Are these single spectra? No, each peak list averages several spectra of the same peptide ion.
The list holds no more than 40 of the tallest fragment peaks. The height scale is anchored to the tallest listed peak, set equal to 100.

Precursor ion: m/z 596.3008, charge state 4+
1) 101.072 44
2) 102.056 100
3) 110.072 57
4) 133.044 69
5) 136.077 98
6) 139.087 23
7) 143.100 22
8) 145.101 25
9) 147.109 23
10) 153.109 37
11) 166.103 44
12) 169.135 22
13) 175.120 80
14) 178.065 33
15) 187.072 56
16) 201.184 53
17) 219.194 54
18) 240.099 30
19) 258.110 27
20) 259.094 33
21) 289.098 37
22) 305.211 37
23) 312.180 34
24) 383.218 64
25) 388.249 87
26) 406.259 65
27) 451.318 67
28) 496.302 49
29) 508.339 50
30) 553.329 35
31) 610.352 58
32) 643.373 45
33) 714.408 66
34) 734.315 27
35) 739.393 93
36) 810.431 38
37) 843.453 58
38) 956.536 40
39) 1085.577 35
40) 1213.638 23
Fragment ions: 175.120 y1 +R, 312.180 y2 +H, 383.218 y3 +A, 496.302 y4 +L, 166.103 y4+++, 643.373 y5 +F, 714.408 y6 +A, 843.453 y7 +E, 956.536 y8 +L, 1085.577 y9 +E, 1213.638 y10 +Q, 406.259 b1 +[iTRAQ8plex]-T, 553.329 b2 +F, 610.352 b3 +G, 739.393 b4 +E, 810.431 b5 +A, 187.072 internal-GE, 240.099 internal-QE-H2O, 258.110 internal-QE, 289.098 internal-C[Carbamidomethyl]Q, 101.072 imm Q, 102.056 imm E, 110.072 imm H, 133.044 imm C(cam), 305.211 tag ion
Candidate: [iTRAQ8plex]-TFGEAAC[Carbamidomethyl]QQELEAFLAHR
Estimated probability: 0.99
Molecular formula: C97[13C]7H160N29[15N]O32S
Theoretical neutral mass: 2381.1741 Da
Cleavages seen: 15 of 17
Taxon: Escherichia coli
Order taken from the database: A6-Q8

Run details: In terms of species, the sample is from Escherichia coli. The method of fragmentation was HCD.